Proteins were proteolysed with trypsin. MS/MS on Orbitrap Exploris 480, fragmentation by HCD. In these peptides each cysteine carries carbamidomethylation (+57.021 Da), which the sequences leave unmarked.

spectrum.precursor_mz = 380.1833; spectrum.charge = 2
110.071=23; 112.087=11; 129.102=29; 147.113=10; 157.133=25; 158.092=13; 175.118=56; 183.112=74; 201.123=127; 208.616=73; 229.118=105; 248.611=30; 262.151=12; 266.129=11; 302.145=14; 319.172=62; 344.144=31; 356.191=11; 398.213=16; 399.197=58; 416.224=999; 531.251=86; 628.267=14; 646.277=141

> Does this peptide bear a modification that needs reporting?
Nope.

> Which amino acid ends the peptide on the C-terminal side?
R (arginine).

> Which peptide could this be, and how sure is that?
1) LDDPGSR (very strong)

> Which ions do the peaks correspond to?
112.09 [immonium R-NH3], 158.09 [y1-NH3+], 175.12 [y1+], 201.12 [a2+], 208.62 [y4++], 229.12 [b2+], 262.15 [y2+], 266.13 [y5++], 302.15 [y3-NH3+], 319.17 [y3+], 344.14 [b3+], 398.21 [y4-H2O+], 399.20 [y4-NH3+], 416.22 [y4+], 531.25 [y5+], 628.27 [y6-H2O+], 646.28 [y6+]

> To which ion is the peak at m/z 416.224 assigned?
That peak, m/z 416.224, is y4+: the last 4 residues (PGSR), charge 1+.